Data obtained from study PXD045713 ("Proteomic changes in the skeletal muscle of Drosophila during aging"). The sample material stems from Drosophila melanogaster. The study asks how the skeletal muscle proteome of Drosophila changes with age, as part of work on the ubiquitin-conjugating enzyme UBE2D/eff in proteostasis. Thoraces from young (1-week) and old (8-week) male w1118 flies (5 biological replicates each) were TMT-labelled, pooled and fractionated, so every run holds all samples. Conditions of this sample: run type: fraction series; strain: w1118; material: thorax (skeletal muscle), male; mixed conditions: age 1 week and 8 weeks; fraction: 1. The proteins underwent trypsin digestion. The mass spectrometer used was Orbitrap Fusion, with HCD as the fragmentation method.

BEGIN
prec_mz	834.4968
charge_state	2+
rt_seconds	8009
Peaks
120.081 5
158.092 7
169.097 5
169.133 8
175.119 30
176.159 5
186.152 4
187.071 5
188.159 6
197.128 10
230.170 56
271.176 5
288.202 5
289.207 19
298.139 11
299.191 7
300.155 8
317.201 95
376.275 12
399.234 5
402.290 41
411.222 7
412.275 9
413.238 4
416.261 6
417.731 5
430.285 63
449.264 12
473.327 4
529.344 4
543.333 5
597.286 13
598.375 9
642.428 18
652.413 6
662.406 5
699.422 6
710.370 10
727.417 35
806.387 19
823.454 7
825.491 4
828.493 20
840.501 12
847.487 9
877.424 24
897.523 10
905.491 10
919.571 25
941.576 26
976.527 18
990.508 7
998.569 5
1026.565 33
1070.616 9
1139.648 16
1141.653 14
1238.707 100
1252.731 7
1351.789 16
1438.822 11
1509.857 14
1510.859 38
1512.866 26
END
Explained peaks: 158.09 y1-NH3 | 169.10 int. PA | 175.12 y1 | 187.07 int. GE | 230.17 tag ion | 271.18 y2-NH3 | 288.20 y2 | 289.21 a1 | 298.14 int. PAE | 300.16 int. ELG | 317.20 b1 | 399.23 y3-NH3 | 402.29 a2 | 411.22 int. LPAE | 412.28 b2-H2O | 413.24 int. LGEL | 416.26 y3 | 430.29 b2 | 529.34 y4 | 597.29 int. PAELGE | 598.38 b4 | 642.43 y5 | 699.42 a5 | 727.42 b5 | 825.49 p-H2O++ | 828.49 y7 | 840.50 b6 | 897.52 b7 | 941.58 y8 | 998.57 a8 | 1026.57 b8 | 1070.62 y9 | 1139.65 b9 | 1141.65 y10 | 1238.71 y11 | 1252.73 b10 | 1351.79 y12
Sequence: [+229.1629]-SLPAELGELIQLR (secure)
PTMs: a TMT 6/10/11-plex tag on the N-terminus; Molecular formula: C72[13C]4H131N18[15N]O22; Theoretical neutral mass: 1666.9821 Da; Mass error: -1.8 ppm; Explained intensity: 70%; Cleavages seen: 12 of 12; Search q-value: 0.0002; From protein: poly(A)-specific ribonuclease (twin, Q8IMX1)